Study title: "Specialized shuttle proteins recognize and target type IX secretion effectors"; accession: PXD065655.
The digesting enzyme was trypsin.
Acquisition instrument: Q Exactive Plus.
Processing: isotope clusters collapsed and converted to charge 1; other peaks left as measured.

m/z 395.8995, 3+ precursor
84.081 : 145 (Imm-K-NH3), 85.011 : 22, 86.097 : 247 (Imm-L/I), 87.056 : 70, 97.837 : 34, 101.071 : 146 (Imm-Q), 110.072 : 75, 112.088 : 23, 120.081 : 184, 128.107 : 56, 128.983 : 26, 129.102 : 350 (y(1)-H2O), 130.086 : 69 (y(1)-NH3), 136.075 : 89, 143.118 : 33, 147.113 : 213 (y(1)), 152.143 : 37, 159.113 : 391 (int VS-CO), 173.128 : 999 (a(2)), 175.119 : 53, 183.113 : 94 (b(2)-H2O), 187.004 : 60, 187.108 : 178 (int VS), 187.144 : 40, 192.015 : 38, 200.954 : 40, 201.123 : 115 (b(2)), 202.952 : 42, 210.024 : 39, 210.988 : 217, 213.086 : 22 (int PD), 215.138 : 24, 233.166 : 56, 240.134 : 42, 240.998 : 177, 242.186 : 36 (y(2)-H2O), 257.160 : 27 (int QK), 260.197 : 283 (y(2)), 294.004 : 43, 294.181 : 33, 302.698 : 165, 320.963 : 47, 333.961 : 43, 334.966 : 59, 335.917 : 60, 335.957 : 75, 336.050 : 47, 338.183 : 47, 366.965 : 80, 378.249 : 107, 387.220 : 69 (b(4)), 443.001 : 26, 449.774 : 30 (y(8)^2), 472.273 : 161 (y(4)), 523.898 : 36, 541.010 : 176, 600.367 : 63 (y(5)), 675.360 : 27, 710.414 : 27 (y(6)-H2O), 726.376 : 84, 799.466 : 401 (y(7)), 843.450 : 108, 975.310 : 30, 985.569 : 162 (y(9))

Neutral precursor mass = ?
Multiplying (m/z − 1.00728) by 3 gives a neutral mass of 1184.677 Da.

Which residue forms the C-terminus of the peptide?
It is lysine (K).

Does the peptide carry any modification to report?
Negative.

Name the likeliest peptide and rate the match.
TVSVAQKPDLK [0.99]

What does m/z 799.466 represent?
The peak at m/z 799.466 comes from y(7), that is, the last 7 residues (AQKPDLK), charge 1+.

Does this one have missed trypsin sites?
There are none.

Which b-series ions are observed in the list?
b2 and b4.

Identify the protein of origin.
Gliding motility-associated C-terminal domain-containing protein (SAMN05444388_102306, A0A1M5IYK5), residues 120 to 130.